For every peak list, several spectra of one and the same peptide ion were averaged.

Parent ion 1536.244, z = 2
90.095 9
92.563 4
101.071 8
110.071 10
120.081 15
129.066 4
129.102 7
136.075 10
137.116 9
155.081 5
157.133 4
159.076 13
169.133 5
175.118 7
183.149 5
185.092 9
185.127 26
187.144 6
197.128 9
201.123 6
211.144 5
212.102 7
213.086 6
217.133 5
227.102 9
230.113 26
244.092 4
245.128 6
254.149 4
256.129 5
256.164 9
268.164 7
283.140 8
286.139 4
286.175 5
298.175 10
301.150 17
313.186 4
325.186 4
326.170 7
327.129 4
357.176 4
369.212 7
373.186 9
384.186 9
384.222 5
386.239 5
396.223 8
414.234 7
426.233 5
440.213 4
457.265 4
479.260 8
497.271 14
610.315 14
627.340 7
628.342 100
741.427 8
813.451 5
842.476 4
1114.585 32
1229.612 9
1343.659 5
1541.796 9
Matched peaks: y1 +R at 175.118; b2 +TG at 159.076; b3 +A at 230.113; b4 +A at 301.150; b5 +L at 414.234; b3-H2O at 212.102; b4-H2O at 283.140; b5-H2O at 396.223; b6-H2O at 497.271; a5 at 386.239; DGA internal at 244.092; AAL internal at 256.164; ALT-H2O internal at 268.164; LDG internal at 286.139; ALT internal at 286.175; GAAL internal at 313.186; LDGA internal at 357.176; PFQ internal at 373.186; immonium Q at 101.071; immonium F at 120.081
Top candidate: TGAALTLDGATFSSETTLNN(+0.98)GTN(+0.98)TIPFQAR
Estimated confidence: 20%
Next best: TGAALTLDGATFSSETTLN(+0.98)N(+0.98)GTNTIPFQAR (confidence 15%); TGAALTLDGATFSSETTLNN(+0.98)GTNTIPFQ(+0.98)AR (confidence 15%)
The fragments leave the site open.

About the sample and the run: This sample is of Escherichia coli origin. Frag. method: HCD.